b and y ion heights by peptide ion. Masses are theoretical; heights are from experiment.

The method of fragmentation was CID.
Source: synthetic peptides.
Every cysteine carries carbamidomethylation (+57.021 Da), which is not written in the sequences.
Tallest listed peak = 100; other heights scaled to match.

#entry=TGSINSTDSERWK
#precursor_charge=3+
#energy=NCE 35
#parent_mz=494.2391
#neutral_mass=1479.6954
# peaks
159.076 (8.8%) b2
245.150 (3.8%) y3 2+
246.108 (5.0%) b3
333.192 (1.2%) y2
353.188 (17.5%) y5 2+
359.193 (2.5%) b4
410.701 (2.5%) y6 2+
461.225 (23.8%) y7 2+
504.741 (12.5%) y8 2+
560.267 (6.2%) b6
561.762 (57.5%) y9 2+
618.336 (42.5%) y4
661.315 (100.0%) b7
667.802 (3.8%) b12 2+
690.331 (72.5%) y12 2+
705.368 (2.5%) y5
776.342 (1.2%) b8
820.395 (1.2%) y6

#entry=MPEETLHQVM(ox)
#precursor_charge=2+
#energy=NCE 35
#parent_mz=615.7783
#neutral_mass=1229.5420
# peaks
229.101 (3.0%) b2
265.122 (11.0%) y2
358.143 (10.0%) b3
393.180 (7.0%) y3
419.692 (2.0%) b7 2+
483.721 (44.0%) b8 2+
487.186 (7.0%) b4
501.732 (3.0%) y8 2+
530.239 (20.0%) y4
533.255 (25.0%) b9 2+
550.258 (100.0%) y9 2+
588.233 (5.0%) b5
643.323 (8.0%) y5
701.317 (6.0%) b6
744.371 (17.0%) y6
838.376 (19.0%) b7
873.413 (12.0%) y7
966.435 (18.0%) b8
1002.456 (15.0%) y8
1065.503 (36.0%) b9
1099.509 (14.0%) y9

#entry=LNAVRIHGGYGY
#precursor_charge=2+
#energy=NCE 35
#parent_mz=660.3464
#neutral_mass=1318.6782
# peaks
228.134 (2.6%) b2
239.103 (2.6%) y2
299.171 (2.6%) b3
327.138 (1.3%) y6 2+
383.680 (6.6%) y7 2+
402.166 (5.3%) y3
431.256 (1.3%) b8 2+
459.767 (14.5%) b9 2+
511.264 (2.6%) y9 2+
516.209 (6.6%) y5
541.299 (31.6%) b10 2+
546.783 (6.6%) y10 2+
554.341 (14.5%) b5
569.809 (100.0%) b11 2+
603.804 (9.2%) y11 2+
653.268 (9.2%) y6
667.425 (3.9%) b6
766.352 (3.9%) y7
804.484 (34.2%) b7
861.505 (9.2%) b8
918.527 (6.6%) b9
922.453 (9.2%) y8
1021.521 (3.9%) y9
1092.558 (3.9%) y10
1138.612 (3.9%) b11

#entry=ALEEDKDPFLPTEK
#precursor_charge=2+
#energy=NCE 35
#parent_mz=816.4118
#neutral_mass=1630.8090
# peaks
276.155 (3.0%) y2
314.171 (2.0%) b3
377.203 (4.0%) y3
443.214 (3.0%) b4
473.748 (2.0%) y8 2+
474.256 (74.0%) y4
537.795 (2.0%) y9 2+
558.241 (9.0%) b5
587.340 (12.0%) y5
595.309 (2.0%) y10 2+
659.830 (7.0%) y11 2+
686.336 (9.0%) b6
724.351 (18.0%) y12 2+
734.408 (4.0%) y6
780.893 (4.0%) y13 2+
801.362 (87.0%) b7
831.461 (100.0%) y7
898.415 (1.0%) b8
946.488 (34.0%) y8
1045.484 (10.0%) b9
1074.583 (21.0%) y9
1158.568 (92.0%) b10
1189.610 (14.0%) y10
1255.620 (2.0%) b11
1318.652 (6.0%) y11
1356.668 (3.0%) b12
1447.695 (4.0%) y12
1485.711 (5.0%) b13